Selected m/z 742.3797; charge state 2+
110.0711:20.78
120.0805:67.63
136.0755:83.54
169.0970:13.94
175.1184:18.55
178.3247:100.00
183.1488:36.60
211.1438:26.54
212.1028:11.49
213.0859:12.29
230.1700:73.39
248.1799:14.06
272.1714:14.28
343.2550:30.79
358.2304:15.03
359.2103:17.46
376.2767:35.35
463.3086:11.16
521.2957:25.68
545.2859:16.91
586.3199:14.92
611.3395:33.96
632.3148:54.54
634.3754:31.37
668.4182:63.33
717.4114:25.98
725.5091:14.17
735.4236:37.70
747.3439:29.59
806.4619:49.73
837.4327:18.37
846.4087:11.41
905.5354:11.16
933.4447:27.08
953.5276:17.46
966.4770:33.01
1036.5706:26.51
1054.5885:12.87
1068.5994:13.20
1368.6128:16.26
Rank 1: unknown

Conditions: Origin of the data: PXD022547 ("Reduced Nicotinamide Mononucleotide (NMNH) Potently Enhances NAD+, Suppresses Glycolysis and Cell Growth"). The specimen is from Homo sapiens. The sample: material: cultured cells. Digestion was done with trypsin. Instrument: Orbitrap Fusion Lumos (fragmentation by HCD).